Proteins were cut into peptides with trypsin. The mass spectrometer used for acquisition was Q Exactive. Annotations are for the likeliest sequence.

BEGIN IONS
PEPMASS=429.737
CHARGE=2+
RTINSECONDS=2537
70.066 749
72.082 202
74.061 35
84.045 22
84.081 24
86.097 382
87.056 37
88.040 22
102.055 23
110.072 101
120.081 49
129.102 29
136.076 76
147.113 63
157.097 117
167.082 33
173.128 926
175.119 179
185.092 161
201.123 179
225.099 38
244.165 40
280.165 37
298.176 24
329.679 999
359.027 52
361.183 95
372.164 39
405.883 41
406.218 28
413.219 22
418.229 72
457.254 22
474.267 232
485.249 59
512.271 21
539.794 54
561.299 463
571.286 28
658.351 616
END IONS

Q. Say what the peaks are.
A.
175.12	y1+ +R
361.18	y3+ +AD
474.27	y4+ +L
561.30	y5+ +S
658.35	y6+ +P
329.68	y6++
201.12	b2+ +SL
298.18	b3+ +P
280.17	b3-H2O+
173.13	a2+
157.10	int. PS-CO
167.08	int. PS-H2O
185.09	int. PS
70.07	imm(P)
86.10	imm(L/I)
88.04	imm(D)

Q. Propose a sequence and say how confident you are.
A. SLPSLADR (prob. 99%)

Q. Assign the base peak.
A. m/z 329.679, ion y6++, the last 6 residues (PSLADR), charge 2+.

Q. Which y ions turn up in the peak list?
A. y1, y3, y4, y5 and y6.